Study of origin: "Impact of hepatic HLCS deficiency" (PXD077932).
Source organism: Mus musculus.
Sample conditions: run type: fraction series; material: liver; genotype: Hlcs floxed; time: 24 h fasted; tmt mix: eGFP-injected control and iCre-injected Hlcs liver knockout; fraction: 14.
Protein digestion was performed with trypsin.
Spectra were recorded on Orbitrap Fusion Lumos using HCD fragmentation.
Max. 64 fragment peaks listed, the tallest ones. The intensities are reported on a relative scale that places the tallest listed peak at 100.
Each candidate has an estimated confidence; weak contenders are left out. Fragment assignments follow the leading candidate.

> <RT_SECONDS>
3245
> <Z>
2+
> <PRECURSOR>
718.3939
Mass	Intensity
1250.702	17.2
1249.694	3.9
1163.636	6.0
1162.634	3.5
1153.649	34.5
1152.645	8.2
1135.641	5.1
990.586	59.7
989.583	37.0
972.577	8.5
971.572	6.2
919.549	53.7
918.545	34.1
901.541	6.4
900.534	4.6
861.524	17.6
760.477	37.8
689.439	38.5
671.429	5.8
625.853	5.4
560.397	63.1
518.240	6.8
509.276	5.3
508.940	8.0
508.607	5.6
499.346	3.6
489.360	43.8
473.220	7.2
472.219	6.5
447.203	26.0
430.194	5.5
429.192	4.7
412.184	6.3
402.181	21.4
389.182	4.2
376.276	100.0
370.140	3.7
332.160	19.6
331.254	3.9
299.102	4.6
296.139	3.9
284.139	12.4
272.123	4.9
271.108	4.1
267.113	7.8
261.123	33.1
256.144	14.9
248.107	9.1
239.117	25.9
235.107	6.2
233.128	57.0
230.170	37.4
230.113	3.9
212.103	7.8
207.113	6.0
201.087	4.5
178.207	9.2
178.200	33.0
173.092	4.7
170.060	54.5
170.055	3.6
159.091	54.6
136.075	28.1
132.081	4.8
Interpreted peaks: 376.276 is y1, 489.360 is y2, 560.397 is y3, 689.439 is y4, 760.477 is y5, 861.524 is y6, 918.545 is y7, 989.583 is y8, 1152.645 is y9, 1249.694 is y10, 284.139 is b2, 447.203 is b3, 518.240 is b4, 671.429 is y4-H2O, 900.534 is y7-H2O, 971.572 is y8-H2O, 429.192 is b3-H2O, 256.144 is a2, 173.092 is internal TA, 201.087 is internal AE, 207.113 is internal YA-CO, 212.103 is internal AGT-H2O, 230.113 is internal AGT, 233.128 is internal PY-CO, 235.107 is internal YA, 261.123 is internal PY, 272.123 is internal AEA, 332.160 is internal PYA, 389.182 is internal PYAG, 136.075 is Y immonium, 159.091 is W immonium, 230.170 is intact tag
Peptide matches: {"WPYAGTAEAIK[+229.1629]": 0.99}
Chemical formula: C65[13C]4H103N14[15N]O18
Explained intensity: 63%
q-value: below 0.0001
Observed mass: 1434.773 Da
Order taken from the database: none